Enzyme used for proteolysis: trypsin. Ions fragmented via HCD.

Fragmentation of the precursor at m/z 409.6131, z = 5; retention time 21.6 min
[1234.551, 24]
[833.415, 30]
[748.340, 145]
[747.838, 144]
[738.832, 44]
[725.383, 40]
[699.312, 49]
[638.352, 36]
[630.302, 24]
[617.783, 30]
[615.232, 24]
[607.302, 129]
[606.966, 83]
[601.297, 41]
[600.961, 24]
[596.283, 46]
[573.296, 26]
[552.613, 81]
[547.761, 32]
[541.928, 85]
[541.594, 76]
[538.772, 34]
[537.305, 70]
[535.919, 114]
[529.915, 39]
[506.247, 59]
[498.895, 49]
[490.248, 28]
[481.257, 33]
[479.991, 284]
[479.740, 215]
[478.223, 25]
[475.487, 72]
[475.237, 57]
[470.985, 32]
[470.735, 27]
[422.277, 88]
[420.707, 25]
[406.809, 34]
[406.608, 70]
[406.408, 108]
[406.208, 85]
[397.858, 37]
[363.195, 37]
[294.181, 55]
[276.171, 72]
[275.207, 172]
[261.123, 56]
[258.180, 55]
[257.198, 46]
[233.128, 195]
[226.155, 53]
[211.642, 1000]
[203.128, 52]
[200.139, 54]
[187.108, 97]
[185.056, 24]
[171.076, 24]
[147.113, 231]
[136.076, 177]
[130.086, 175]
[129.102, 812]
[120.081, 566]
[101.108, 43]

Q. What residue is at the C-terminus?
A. K = lysine.

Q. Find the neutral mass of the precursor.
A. 2043.029 Da, which is the difference m/z − 1.00728 multiplied by 5.

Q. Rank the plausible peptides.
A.
#1 KPYSSRLEKDDSTDFKK - 99%

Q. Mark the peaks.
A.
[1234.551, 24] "unknown"
[833.415, 30] "unknown"
[748.340, 145] "unknown"
[747.838, 144] "unknown"
[738.832, 44] "unknown"
[725.383, 40] "y6"
[699.312, 49] "unknown"
[638.352, 36] "y5"
[630.302, 24] "unknown"
[617.783, 30] "unknown"
[615.232, 24] "unknown"
[607.302, 129] "y15+++ isotope"
[606.966, 83] "y15+++"
[601.297, 41] "unknown"
[600.961, 24] "unknown"
[596.283, 46] "unknown"
[573.296, 26] "unknown"
[552.613, 81] "y14+++"
[547.761, 32] "unknown"
[541.928, 85] "b14+++ isotope"
[541.594, 76] "b14+++"
[538.772, 34] "unknown"
[537.305, 70] "y4"
[535.919, 114] "unknown"
[529.915, 39] "unknown"
[506.247, 59] "unknown"
[498.895, 49] "unknown"
[490.248, 28] "unknown"
[481.257, 33] "b8++"
[479.991, 284] "unknown"
[479.740, 215] "unknown"
[478.223, 25] "y8++"
[475.487, 72] "unknown"
[475.237, 57] "unknown"
[470.985, 32] "unknown"
[470.735, 27] "unknown"
[422.277, 88] "y3"
[420.707, 25] "y7++"
[406.809, 34] "prec-NH3^5 3rd isotope"
[406.608, 70] "prec-NH3^5 2nd isotope"
[406.408, 108] "prec-NH3^5 isotope"
[406.208, 85] "prec-NH3^5"
[397.858, 37] "unknown"
[363.195, 37] "y6++"
[294.181, 55] "unknown"
[276.171, 72] "internal FK"
[275.207, 172] "y2"
[261.123, 56] "internal PY"
[258.180, 55] "y2-NH3"
[257.198, 46] "y2-H2O"
[233.128, 195] "internal PY-CO"
[226.155, 53] "b2"
[211.642, 1000] "y3++"
[203.128, 52] "y3-NH3++"
[200.139, 54] "unknown"
[187.108, 97] "unknown"
[185.056, 24] "unknown"
[171.076, 24] "unknown"
[147.113, 231] "y1"
[136.076, 177] "imm. Y"
[130.086, 175] "y1-NH3"
[129.102, 812] "y1-H2O"
[120.081, 566] "imm. F"
[101.108, 43] "a1"

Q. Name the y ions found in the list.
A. y1, y2, y3, y4, y5, y6, y7, y8, y14 and y15.